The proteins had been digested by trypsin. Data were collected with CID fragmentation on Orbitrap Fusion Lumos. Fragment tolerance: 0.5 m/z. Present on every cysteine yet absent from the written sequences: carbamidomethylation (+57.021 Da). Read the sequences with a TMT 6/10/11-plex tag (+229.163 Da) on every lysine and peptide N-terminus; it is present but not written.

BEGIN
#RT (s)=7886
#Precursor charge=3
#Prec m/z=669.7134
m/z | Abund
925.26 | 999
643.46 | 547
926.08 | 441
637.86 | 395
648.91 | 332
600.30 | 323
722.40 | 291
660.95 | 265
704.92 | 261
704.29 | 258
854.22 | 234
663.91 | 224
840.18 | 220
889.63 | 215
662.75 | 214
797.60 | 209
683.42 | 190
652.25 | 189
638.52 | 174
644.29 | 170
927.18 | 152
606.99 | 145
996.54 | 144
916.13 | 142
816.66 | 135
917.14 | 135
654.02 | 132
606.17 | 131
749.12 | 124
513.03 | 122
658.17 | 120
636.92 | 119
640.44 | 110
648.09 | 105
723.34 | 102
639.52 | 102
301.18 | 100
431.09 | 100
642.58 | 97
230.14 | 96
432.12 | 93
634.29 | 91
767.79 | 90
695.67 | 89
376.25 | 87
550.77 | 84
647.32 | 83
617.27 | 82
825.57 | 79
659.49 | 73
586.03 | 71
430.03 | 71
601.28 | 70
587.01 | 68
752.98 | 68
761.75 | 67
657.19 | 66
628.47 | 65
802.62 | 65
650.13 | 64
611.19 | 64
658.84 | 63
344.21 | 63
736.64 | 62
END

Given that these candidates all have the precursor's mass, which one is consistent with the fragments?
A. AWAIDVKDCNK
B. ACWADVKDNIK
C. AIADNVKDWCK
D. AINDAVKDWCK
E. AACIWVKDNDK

Final answer: C, AIADNVKDWCK. Match counts for b and y ions: 6 for A, 5 for B, 13 for C, 10 for D and 5 for E.

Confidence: near certain, 99%
Peak labels: 643.46 [b8++] | 600.30 [b4] | 722.40 [y3] | 704.29 [y7++ or y3-H2O] | 854.22 [y10++] | 663.91 [parent-H2O+++] | 797.60 [y9++] | 816.66 [b10++] | 723.34 [y3 13C] | 301.18 [b1] | 376.25 [y1] | 647.32 [y6++] | 586.03 [b7++] | 601.28 [b4 13C] | 752.98 [y8-H2O++] | 736.64 [b9++]